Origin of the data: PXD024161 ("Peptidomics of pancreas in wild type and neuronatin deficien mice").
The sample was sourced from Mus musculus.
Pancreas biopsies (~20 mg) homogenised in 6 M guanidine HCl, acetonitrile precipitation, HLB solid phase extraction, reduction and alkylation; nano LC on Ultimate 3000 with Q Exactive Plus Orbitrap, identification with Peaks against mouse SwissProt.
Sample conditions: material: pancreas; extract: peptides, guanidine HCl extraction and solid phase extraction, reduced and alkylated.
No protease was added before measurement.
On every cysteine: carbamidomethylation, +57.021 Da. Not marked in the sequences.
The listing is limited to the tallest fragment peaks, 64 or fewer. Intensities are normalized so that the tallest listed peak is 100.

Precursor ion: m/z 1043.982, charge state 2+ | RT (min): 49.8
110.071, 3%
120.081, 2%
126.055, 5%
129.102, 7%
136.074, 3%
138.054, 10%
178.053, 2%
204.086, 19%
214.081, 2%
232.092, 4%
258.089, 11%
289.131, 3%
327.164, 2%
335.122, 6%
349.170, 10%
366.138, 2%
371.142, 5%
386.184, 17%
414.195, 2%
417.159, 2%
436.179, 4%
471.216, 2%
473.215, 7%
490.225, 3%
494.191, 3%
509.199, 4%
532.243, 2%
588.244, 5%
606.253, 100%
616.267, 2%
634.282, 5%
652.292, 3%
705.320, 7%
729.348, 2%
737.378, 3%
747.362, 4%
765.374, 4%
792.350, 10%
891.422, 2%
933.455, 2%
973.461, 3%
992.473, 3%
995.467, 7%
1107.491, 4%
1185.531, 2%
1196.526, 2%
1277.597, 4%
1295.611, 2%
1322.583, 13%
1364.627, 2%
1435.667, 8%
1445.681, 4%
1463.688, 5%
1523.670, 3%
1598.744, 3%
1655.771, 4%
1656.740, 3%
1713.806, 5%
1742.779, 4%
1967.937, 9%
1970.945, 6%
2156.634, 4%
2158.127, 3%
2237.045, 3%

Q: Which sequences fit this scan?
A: SGSLSGYLSQDTVSVPCKSD
Confidence in the match: high

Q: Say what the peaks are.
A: 349.170: y3 +KSD, 509.199: y4 +C, 606.253: y5 +P, 705.320: y6 +V, 792.350: y7 +S, 891.422: y8 +V, 992.473: y9 +T, 1107.491: y10 +D, 1322.583: y12 +SQ, 1435.667: y13 +L, 1598.744: y14 +Y, 1655.771: y15 +G, 1742.779: y16 +S, 232.092: b3 +SGS, 652.292: b7, 765.374: b8 +L, 1196.526: b12, 1295.611: b13 +V, 588.244: y5-H2O, 214.081: b3-H2O, 327.164: b4-H2O, 414.195: b5-H2O, 471.216: b6-H2O, 634.282: b7-H2O, 747.362: b8-H2O, 1277.597: b13-H2O, 1364.627: b14-H2O, 1463.688: b15-H2O, 737.378: a8, 258.089: int. PC, 289.131: int. CK, 386.184: int. PCK, 473.215: int. PCKS, 136.074: Y immonium

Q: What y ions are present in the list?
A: y3, y4, y5, y6, y7, y8, y9, y10, y12, y13, y14, y15 and y16.

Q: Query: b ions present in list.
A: b3, b7, b8, b12 and b13.

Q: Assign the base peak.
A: For m/z 606.253, the assignment is y5: the last 5 residues (PCKSD), charge 1+.